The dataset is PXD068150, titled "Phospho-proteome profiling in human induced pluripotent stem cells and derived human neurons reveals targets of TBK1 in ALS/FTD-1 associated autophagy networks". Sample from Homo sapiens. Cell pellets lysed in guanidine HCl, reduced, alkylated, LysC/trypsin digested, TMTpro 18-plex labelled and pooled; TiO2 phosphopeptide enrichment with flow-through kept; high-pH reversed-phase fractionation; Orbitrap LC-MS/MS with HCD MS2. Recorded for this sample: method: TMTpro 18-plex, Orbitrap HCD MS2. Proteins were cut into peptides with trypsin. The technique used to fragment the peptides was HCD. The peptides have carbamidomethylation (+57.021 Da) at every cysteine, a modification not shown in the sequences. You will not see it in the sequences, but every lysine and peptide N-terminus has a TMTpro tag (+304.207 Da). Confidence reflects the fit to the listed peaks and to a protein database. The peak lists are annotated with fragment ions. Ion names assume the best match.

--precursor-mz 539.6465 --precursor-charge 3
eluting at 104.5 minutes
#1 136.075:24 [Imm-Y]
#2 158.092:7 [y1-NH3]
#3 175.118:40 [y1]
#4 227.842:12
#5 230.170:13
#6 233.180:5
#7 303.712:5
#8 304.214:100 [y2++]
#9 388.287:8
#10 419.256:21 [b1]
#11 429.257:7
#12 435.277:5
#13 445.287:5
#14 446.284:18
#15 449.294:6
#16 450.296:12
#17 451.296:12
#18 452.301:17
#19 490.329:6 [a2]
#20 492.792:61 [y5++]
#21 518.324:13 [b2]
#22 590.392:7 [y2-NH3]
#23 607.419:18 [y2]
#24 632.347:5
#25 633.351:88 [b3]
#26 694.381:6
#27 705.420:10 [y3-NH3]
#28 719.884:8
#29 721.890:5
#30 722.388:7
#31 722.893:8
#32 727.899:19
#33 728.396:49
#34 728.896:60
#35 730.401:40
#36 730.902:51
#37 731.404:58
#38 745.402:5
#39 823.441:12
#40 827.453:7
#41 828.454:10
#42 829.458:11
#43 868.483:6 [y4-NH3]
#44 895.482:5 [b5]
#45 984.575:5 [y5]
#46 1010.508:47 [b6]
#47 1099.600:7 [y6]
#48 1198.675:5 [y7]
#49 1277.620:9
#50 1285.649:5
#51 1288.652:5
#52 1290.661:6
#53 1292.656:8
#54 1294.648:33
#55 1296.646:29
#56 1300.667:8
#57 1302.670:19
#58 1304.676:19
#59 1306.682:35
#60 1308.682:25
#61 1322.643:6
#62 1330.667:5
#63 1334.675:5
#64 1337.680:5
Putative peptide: NVDVYDKR 0.99
Molecular formula: C59[13C]14H119N15[15N]4O21 | Calculated mass: 1615.9179 Da | Precursor error: -0.1 ppm | Backbone bonds with an ion: 6 of 7 | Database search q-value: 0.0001 | Organism: Homo sapiens | Order not fixed by the main ion series: V4-Y5